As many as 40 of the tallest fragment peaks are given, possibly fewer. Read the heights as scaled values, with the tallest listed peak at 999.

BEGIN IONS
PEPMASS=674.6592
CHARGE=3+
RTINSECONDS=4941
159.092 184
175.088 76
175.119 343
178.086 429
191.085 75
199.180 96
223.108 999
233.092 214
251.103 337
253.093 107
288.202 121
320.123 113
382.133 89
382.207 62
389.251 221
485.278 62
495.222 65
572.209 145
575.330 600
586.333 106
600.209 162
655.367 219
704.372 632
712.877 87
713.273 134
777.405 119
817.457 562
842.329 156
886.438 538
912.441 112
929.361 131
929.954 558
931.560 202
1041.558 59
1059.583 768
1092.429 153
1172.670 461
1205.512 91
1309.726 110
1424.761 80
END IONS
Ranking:
1. YSSMEDHLEILEWTLR | near certain
Chemical formula: C90H136N22O29S | Calculated monoisotopic mass: 2020.9564 Da | Error: -0.3 ppm | Bond coverage: 14 of 15 | Source protein: DNA polymerase delta subunit 2 (Pold2, O35654) | Taxon: Mus musculus | Observed mass: 2020.956 Da
Fragment ions:
| m/z | ion |
|---|---|
| 159.092 | immonium W |
| 175.119 | y1 |
| 223.108 | a2 |
| 233.092 | b2-H2O |
| 251.103 | b2 |
| 253.093 | internal DH |
| 288.202 | y2 |
| 320.123 | b3-H2O |
| 382.133 | internal EDH |
| 389.251 | y3 |
| 495.222 | internal EDHL |
| 575.330 | y4 |
| 655.367 | y10++ |
| 704.372 | y5 |
| 712.877 | y11++ |
| 777.405 | y12++ |
| 817.457 | y6 |
| 886.438 | y14++ |
| 929.954 | y15++ |
| 1059.583 | y8 |
| 1092.429 | b9 |
| 1172.670 | y9 |
| 1205.512 | b10 |
| 1309.726 | y10 |
| 1424.761 | y11 |

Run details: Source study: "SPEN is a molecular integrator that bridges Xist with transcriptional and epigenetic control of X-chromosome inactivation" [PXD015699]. The sample was taken from Mus musculus. Experimental condition: material: nuclear extract; extract: GFP-trap immunoprecipitate. enzyme=trypsin. How were the spectra acquired? On Q Exactive HF-X, using HCD.